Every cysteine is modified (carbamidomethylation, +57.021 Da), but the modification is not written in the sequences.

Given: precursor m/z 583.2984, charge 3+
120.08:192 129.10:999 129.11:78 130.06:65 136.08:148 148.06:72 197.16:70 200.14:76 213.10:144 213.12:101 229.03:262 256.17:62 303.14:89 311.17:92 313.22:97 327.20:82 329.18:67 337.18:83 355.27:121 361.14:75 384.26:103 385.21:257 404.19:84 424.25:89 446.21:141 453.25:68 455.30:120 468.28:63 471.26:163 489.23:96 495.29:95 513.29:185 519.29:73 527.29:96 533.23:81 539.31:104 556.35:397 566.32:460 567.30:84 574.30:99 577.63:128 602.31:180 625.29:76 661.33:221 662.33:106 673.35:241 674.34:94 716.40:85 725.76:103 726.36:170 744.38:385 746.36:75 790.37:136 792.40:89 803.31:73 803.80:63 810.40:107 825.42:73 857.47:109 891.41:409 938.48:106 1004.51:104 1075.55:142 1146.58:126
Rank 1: KSDGTIAAITEKETHF (confidence 99%)
Modified residues: none; Elemental formula: C76H122N20O27; Share of listed intensity explained: 37%; Backbone bonds with an ion: 11 of 15; Source protein: Sodium- and chloride-dependent GABA transporter 3 (SLC6A11, P48066); Residues: 617-632; Species: Homo sapiens
What each peak is: [(303.14, "y2"), (404.19, "y3"), (533.23, "y4"), (661.33, "y5"), (790.37, "y6"), (891.41, "y7"), (446.21, "y7^2"), (1004.51, "y8"), (1075.55, "y9"), (1146.58, "y10"), (810.40, "y15^2"), (489.23, "b5"), (602.31, "b6"), (673.35, "b7"), (337.18, "b7^2"), (744.38, "b8"), (857.47, "b9"), (471.26, "b10-NH3^2"), (716.40, "a8"), (577.63, "precursor-NH3^3"), (256.17, "IAA internal"), (361.14, "SDGT internal"), (120.08, "immonium F")]

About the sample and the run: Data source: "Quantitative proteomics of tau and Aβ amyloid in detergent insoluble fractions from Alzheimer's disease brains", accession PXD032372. Sample origin: Homo sapiens. Sample details: material: frontal cortex; clinical group: Alzheimer's disease. Cleaved with Lys-N. Measured on Orbitrap Eclipse (HCD).